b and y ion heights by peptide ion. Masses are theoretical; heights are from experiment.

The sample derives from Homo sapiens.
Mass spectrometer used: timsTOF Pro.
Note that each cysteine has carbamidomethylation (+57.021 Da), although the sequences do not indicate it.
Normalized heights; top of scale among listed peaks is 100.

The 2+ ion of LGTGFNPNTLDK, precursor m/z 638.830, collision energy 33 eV
    262.140/72 y(2)
    375.224/70 y(3)
    476.250/50 b(5)
    476.271/65 y(4)
    590.293/9 b(6)
    590.314/25 y(5)
    687.346/9 b(7)
    687.367/73 y(6)
    801.389/41 b(8)
    801.410/100 y(7)
    948.479/70 y(8)
    1005.500/60 y(9)
    1015.521/36 b(10)
    1106.548/42 y(10)
    1163.569/9 y(11)

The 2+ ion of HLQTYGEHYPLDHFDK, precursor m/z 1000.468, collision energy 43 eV
    251.150/88 b(2)
    379.209/77 b(3)
    480.257/22 b(4)
    546.267/100 y(4)
    643.320/56 b(5)
    661.294/11 y(5)
    700.341/61 b(6)
    829.384/37 b(7)
    871.431/32 y(7)
    966.443/27 b(8)
    1034.494/23 y(8)
    1129.506/15 b(9)
    1454.670/24 b(12)
    1520.680/72 y(12)

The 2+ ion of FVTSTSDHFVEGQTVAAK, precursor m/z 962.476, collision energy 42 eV
    289.187/71 y(3)
    388.255/100 y(4)
    489.303/62 y(5)
    674.383/65 y(7)
    738.330/26 b(7)
    803.426/75 y(8)
    875.389/42 b(8)
    902.494/73 y(9)
    1022.458/51 b(9)
    1049.563/12 y(10)
    1250.569/14 b(11)
    1576.760/64 y(15)

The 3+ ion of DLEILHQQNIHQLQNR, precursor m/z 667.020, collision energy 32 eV
    229.118/90 b(2)
    358.161/100 b(3)
    361.198/31 b(6)^2
    398.215/38 y(6)^2
    417.220/6 y(3)
    454.757/71 y(7)^2
    471.245/41 b(4)
    511.778/48 y(8)^2
    530.305/38 y(4)
    584.329/6 b(5)
    602.820/32 b(10)^2
    639.837/32 y(10)^2
    658.363/84 y(5)
    708.366/83 y(11)^2
    721.388/25 b(6)
    735.378/42 b(12)^2
    764.908/66 y(12)^2
    791.920/67 b(13)^2
    795.422/67 y(6)
    821.450/74 y(13)^2
    849.446/29 b(7)
    885.972/44 y(14)^2
    908.506/38 y(7)
    977.505/6 b(8)
    1022.549/14 y(8)
    1091.548/7 b(9)
    1150.608/29 y(9)
    1204.632/27 b(10)
    1278.666/16 y(10)